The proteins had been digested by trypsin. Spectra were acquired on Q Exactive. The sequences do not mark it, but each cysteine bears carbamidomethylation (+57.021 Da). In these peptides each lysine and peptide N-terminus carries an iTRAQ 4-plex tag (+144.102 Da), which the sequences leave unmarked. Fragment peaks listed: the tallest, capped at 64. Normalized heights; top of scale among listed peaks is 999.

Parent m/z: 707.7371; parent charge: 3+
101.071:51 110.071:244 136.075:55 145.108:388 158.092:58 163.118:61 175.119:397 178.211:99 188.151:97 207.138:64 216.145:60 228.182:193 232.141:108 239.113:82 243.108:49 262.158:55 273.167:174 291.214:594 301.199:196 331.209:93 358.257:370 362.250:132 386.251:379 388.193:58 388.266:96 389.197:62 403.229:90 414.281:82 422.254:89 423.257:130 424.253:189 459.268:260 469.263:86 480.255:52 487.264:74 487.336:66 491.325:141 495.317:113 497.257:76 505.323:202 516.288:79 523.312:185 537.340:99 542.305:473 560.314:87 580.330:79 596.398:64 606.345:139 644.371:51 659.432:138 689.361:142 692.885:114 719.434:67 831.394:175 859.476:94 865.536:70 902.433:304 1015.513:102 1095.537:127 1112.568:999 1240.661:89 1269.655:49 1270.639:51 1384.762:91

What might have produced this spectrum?
AGIHTIKPIAGNQEVER [0.99]

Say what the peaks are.
| m/z | ion |
|---|---|
| 175.12 | y1 |
| 403.23 | y3 |
| 831.39 | y7 |
| 902.43 | y8 |
| 1015.51 | y9 |
| 1112.57 | y10 |
| 1384.76 | y11 |
| 692.89 | y11++ |
| 216.15 | b1 |
| 273.17 | b2 |
| 386.25 | b3 |
| 523.31 | b4 |
| 262.16 | b4++ |
| 505.32 | b7++ |
| 158.09 | y1-NH3 |
| 1095.54 | y10-NH3 |
| 859.48 | y14-H2O++ |
| 606.35 | b5-H2O |
| 719.43 | b6-H2O |
| 188.15 | a1 |
| 358.26 | a3 |
| 495.32 | a4 |
| 239.11 | int HT |
| 243.11 | int NQ |
| 487.34 | int TIK |
| 101.07 | Imm-Q |
| 110.07 | Imm-H |
| 145.11 | whole tag |